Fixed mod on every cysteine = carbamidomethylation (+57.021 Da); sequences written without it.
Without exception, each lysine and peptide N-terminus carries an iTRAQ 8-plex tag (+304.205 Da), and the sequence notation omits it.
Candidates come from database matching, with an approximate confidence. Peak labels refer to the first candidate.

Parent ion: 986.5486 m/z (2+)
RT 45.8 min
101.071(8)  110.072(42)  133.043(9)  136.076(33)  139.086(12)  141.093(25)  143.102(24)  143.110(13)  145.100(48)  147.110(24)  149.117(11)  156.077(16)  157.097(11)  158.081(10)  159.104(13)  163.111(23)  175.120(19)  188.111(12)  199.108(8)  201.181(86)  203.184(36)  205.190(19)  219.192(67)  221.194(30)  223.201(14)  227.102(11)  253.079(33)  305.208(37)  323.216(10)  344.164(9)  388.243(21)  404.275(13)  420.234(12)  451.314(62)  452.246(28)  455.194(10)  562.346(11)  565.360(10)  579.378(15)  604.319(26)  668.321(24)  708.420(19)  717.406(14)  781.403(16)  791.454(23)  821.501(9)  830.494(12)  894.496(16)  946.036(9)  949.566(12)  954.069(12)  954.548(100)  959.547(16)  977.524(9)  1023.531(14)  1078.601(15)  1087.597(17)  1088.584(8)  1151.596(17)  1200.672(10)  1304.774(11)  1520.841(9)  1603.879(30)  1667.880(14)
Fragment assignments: [(451.314, "y1"), (579.378, "y2"), (708.420, "y3"), (821.501, "y4"), (949.566, "y5"), (1078.601, "y6"), (1304.774, "y8"), (1520.841, "y10"), (452.246, "b1"), (668.321, "b3"), (781.403, "b4"), (894.496, "b5"), (1023.531, "b6"), (1151.596, "b7"), (562.346, "y2-NH3"), (604.319, "b3-CH4SO"), (717.406, "b4-CH4SO"), (830.494, "b5-CH4SO"), (1087.597, "b7-CH4SO"), (1200.672, "b8-CH4SO"), (954.548, "p-CH4SO++"), (977.524, "p-H2O++"), (101.071, "immonium Q")]
Rank 1: M(+15.99)TDLLEQIEQK
Probability: 0.99
Formula: C71[13C]14H146N20[15N]2O28S
Theoretical neutral mass: 1971.0808 Da
Intensity explained: 35%
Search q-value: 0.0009
From protein: Receptor expression-enhancing protein (C7M84_004899, A0A3R7PTC9)
Residues: 22-32
Organism: Penaeus vannamei

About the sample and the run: Sample: Penaeus vannamei. Conditions of this sample: material: hepatopancreas; treatment: white spot syndrome virus infection; time: 12 h post infection. The protease used was trypsin. Acquired on Q Exactive HF.